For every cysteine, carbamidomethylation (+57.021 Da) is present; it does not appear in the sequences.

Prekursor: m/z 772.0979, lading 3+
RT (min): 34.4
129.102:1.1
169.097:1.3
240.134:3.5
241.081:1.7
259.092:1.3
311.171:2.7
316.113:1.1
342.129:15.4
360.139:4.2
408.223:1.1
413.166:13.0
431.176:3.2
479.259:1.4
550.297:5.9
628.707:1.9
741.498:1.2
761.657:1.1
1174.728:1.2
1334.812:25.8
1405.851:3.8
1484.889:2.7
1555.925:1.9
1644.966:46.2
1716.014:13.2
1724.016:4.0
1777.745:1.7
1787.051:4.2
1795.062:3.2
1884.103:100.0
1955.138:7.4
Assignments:
1884.10	y20
1644.97	y17
1334.81	y13
342.13	b3-H2O
1716.01	y18
413.17	b4-H2O
1955.14	y21
1787.05	y19
360.14	b3
1405.85	y14
240.13	internal APA
431.18	b4
311.17	internal APAA
241.08	b2-H2O
479.26	internal PAAPAA
169.10	internal AP
259.09	b2
741.50	y7
408.22	internal PAAPA
Likeliest peptide: [+42.0106]-SETAPAAPAAAPPAEKAPVKKKAA
Probability correct: 0.90
Other contenders: -
Formula: C103H172N28O32
Share of listed intensity explained: 91%
Bonds covered: 9 of 23
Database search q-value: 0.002
Organism: Homo sapiens
Observed mass: 2313.272 Da
Order taken from the database: S1-E2, P8-A10, P12-A17, P18-A24

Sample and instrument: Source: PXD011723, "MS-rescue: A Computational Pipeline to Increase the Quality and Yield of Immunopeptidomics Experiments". The sample under study is from Homo sapiens. Sample conditions: strain: Jurkat; material: cells; health: T-cell acute lymphoblastic leukemia; treatment: lysis with sodium deoxycholate; dose: 0.25% (w/v); extract: HLA class I immunoprecipitation (W6/32); fraction: pooled even fractions. There was no protease digestion in this experiment. The measurements were made on Orbitrap Fusion Lumos.